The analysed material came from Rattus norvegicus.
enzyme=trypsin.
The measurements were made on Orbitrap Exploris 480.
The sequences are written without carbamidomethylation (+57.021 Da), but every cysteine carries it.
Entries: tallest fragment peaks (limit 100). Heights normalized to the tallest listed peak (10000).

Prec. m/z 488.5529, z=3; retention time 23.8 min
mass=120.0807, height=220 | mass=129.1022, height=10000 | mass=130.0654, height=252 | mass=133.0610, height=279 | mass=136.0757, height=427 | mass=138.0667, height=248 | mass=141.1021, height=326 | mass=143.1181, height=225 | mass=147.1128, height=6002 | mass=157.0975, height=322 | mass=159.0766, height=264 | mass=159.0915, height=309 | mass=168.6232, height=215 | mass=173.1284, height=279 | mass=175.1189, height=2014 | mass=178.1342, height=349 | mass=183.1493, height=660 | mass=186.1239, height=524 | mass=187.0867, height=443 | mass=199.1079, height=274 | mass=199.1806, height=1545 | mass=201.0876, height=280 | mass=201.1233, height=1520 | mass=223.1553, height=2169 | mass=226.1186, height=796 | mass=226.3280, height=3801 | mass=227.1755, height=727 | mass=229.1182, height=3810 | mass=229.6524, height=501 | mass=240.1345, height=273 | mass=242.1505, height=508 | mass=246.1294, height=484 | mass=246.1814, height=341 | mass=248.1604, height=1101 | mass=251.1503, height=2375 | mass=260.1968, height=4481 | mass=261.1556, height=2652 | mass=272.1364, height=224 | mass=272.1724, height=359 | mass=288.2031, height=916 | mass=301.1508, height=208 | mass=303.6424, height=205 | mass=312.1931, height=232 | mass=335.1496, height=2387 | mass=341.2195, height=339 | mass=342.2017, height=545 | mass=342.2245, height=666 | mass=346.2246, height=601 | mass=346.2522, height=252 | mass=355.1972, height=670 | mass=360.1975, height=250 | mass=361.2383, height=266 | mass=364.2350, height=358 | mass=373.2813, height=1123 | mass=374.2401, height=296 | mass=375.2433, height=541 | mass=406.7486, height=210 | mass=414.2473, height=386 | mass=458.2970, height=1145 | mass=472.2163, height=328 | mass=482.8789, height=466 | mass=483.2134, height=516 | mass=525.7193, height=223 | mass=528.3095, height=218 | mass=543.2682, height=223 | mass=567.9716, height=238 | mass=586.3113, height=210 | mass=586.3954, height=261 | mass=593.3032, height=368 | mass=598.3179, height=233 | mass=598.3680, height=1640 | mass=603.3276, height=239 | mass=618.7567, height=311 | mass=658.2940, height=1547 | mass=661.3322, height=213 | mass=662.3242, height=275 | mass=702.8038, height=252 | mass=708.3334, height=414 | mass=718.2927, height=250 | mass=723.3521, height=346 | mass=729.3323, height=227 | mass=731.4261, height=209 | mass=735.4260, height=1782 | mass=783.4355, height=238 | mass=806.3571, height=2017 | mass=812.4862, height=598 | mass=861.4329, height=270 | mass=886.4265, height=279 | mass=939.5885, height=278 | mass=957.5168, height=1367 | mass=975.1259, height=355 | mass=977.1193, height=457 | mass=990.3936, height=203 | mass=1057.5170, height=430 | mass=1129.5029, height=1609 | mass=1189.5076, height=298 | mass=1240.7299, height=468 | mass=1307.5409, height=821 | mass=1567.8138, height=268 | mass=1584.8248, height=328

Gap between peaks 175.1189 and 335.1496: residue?
The gap is 160.0307, which matches cysteine (C) with carbamidomethylation, residue mass 160.0306.

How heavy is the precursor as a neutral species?
1462.637 Da, where the mass equals 3 times (m/z − 1.00728).

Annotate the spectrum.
{"159.0915": "W immonium", "175.1189": "y1", "272.1364": "b4^2+", "303.6424": "y4^2+", "335.1496": "y2", "482.8789": "p-17^3+", "483.2134": "p-17^3+ 13C", "525.7193": "y8^2+", "543.2682": "b4", "618.7567": "y9^2+", "658.2940": "b5", "718.2927": "y5-17", "729.3323": "b6", "806.3571": "y6", "1129.5029": "b9", "1307.5409": "y10"}

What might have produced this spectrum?
RAWEDAERDCR
Reliability: 99%

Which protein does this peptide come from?
Neurocan core protein (Ncan, P55067), residues 1048 to 1058; number of other genes with the same peptide: 1.

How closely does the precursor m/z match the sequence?
By calculation the m/z is 488.5530, which means an error of -0.2 ppm.